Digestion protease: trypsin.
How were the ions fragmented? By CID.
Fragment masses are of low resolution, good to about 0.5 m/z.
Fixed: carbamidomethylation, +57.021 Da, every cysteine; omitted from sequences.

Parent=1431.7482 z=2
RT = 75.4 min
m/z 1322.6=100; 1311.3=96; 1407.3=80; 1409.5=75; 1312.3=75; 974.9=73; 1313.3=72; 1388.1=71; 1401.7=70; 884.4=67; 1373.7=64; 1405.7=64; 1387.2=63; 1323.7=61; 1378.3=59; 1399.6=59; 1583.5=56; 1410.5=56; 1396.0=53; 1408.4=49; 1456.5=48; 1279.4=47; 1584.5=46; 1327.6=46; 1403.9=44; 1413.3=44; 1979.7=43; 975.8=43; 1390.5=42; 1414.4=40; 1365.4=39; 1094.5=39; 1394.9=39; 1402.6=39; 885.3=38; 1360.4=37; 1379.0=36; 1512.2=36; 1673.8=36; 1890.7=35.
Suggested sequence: MSHISTGGGASLELLEGKPLPGVLALDEA, low, 60%
Precursor neutral mass: 2861.482 Da
Ions assigned:
m/z 1322.6=100 <y_27^2 or b_27^2>; 1311.3=96 <none>; 1407.3=80 <none>; 1409.5=75 <none>; 1312.3=75 <none>; 974.9=73 <none>; 1313.3=72 <none>; 1388.1=71 <none>; 1401.7=70 <none>; 884.4=67 <y_9>; 1373.7=64 <none>; 1405.7=64 <none>; 1387.2=63 <none>; 1323.7=61 <none>; 1378.3=59 <none>; 1399.6=59 <none>; 1583.5=56 <b_16>; 1410.5=56 <none>; 1396.0=53 <none>; 1408.4=49 <none>; 1456.5=48 <none>; 1279.4=47 <y_13>; 1584.5=46 <b_16 13C>; 1327.6=46 <none>; 1403.9=44 <none>; 1413.3=44 <none>; 1979.7=43 <none>; 975.8=43 <none>; 1390.5=42 <none>; 1414.4=40 <none>; 1365.4=39 <none>; 1094.5=39 <y_11>; 1394.9=39 <none>; 1402.6=39 <none>; 885.3=38 <y_9 13C>; 1360.4=37 <none>; 1379.0=36 <none>; 1512.2=36 <none>; 1673.8=36 <none>; 1890.7=35 <none>.